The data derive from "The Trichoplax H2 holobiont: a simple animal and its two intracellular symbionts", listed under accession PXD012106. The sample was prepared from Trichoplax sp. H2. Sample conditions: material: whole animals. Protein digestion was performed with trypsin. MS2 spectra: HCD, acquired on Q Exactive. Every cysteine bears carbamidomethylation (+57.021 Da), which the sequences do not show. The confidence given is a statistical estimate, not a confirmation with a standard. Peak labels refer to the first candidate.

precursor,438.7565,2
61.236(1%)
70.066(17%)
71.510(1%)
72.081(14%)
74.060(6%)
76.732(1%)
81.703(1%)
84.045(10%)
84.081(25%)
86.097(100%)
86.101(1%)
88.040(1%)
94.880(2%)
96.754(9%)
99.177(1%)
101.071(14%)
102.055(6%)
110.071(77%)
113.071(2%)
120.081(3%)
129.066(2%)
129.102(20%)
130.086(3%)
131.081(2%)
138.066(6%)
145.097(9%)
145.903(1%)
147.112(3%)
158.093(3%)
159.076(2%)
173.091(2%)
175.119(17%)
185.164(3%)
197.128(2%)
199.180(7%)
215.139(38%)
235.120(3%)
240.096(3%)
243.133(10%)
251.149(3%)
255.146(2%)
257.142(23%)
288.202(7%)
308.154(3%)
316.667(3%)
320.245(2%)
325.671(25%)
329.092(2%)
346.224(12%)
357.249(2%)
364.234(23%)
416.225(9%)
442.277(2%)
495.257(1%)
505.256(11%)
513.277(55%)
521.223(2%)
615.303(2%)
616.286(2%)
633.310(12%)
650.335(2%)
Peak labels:
* 70.066 = imm(P)
* 86.097 = imm(L/I)
* 110.071 = imm(H)
* 158.093 = y1-NH3+
* 175.119 = y1+
* 199.180 = a2+
* 235.120 = internal HP
* 251.149 = internal LH
* 257.142 = y5++
* 316.667 = y6-H2O++
* 325.671 = y6++
* 346.224 = b3-H2O+
* 364.234 = b3+
* 416.225 = y4+
* 513.277 = y5+
* 633.310 = y6-NH3+
* 650.335 = y6+
Best match: LLHPPSGR
Posterior probability: 0.90
Chemical formula: C39H65N13O10 | Theoretical neutral mass: 875.4977 Da | Explained intensity: 62% | Bond coverage: 4 of 7 | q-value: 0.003 | Neutral mass: 875.498 Da | Residues whose order the peaks leave open: P5-G7